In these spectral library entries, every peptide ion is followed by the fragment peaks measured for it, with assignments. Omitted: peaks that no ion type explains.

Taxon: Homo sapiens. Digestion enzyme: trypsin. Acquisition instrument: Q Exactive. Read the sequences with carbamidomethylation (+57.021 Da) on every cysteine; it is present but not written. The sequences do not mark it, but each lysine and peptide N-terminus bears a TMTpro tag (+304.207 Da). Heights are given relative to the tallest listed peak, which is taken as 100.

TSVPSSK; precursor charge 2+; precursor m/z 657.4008
305.214 8 tag ion
406.262 11 b1
451.325 7 y1
493.296 17 b2
538.352 8 y2
564.367 14 a3
574.352 10 b3-H2O
592.363 44 b3
722.436 100 y4
908.541 10 y6
ID confidence: strong, 95%

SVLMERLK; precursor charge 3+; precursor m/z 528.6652
392.247 20 b1
451.325 100 y1
491.314 20 b2
564.404 39 y2
604.398 50 b3
735.438 37 b4
ID confidence: very strong, 99%

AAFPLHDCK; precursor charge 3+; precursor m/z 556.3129
305.215 30 tag ion
376.251 14 b1
451.319 29 y1
594.356 100 b3
611.350 47 y2
726.377 70 y3
804.493 74 b5
863.436 24 y4
ID confidence: very strong, 99%

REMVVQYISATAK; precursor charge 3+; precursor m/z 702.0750
451.319 59 y1
522.356 43 y2
605.835 5 b7²⁺
623.404 44 y3
662.380 5 b8²⁺
694.440 31 y4
781.472 100 y5
820.466 10 b4
894.559 33 y6
919.534 15 b5
1047.595 20 b6
1210.660 46 b7
ID confidence: very strong, 99%

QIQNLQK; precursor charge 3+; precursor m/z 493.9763
305.214 14 tag ion
356.193 5 internal IQN
405.278 5 a1
433.272 100 b1
451.319 80 y1
518.361 5 a2
529.330 7 b2-NH3
546.357 61 b2
562.351 32 y2-NH3
579.378 72 y2
646.420 3 a3
674.415 41 b3
692.462 14 y3
760.461 3 a4
771.435 5 b4-NH3
788.458 62 b4
806.505 9 y4
901.542 6 b5
ID confidence: very strong, 99%